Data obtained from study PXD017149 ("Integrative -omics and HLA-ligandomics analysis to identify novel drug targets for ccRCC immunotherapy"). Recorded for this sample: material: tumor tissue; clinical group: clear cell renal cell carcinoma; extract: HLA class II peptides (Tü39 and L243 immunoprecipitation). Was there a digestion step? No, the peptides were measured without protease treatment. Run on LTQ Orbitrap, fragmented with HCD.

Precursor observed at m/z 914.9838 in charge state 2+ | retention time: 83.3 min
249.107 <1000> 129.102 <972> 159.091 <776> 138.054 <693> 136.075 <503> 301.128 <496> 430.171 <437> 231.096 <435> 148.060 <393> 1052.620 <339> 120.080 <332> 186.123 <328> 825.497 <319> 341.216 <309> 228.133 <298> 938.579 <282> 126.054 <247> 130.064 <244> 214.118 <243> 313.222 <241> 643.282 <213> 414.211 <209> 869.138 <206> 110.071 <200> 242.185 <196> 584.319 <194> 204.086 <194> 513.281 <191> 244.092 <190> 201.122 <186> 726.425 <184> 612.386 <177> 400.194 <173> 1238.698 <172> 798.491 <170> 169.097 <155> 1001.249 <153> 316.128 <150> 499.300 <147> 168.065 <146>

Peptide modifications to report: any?
No.

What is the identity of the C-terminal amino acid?
Residue: glutamate (E).

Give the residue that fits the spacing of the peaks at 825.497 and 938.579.
The gap comes to 113.082. The residue that fits is leucine or isoleucine (L/I), residue mass 113.084.

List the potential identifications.
LKAIWNVINWENVTE
Match probability: 0.99

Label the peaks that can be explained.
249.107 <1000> [y2] 129.102 <972> [n/a] 159.091 <776> [imm. W] 138.054 <693> [n/a] 136.075 <503> [n/a] 301.128 <496> [n/a] 430.171 <437> [internal NWE] 231.096 <435> [y2-H2O] 148.060 <393> [y1] 1052.620 <339> [b9] 120.080 <332> [n/a] 186.123 <328> [n/a] 825.497 <319> [b7] 341.216 <309> [n/a] 228.133 <298> [n/a] 938.579 <282> [b8] 126.054 <247> [n/a] 130.064 <244> [n/a] 214.118 <243> [n/a] 313.222 <241> [b3] 643.282 <213> [n/a] 414.211 <209> [internal IWN] 869.138 <206> [n/a] 110.071 <200> [n/a] 242.185 <196> [b2] 584.319 <194> [n/a] 204.086 <194> [n/a] 513.281 <191> [internal IWNV] 244.092 <190> [n/a] 201.122 <186> [n/a] 726.425 <184> [b6] 612.386 <177> [b5] 400.194 <173> [internal WNV] 1238.698 <172> [b10] 798.491 <170> [n/a] 169.097 <155> [n/a] 1001.249 <153> [n/a] 316.128 <150> [n/a] 499.300 <147> [internal KAIW] 168.065 <146> [n/a]

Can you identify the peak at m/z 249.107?
Ion: y2. m/z: 249.107. Corresponds to the last 2 residues (TE), charge 1+.

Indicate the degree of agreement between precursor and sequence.
m/z calculated: 914.9832. Resulting error: +0.6 ppm.

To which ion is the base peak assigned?
That peak, m/z 249.107, is y2: the last 2 residues (TE), charge 1+.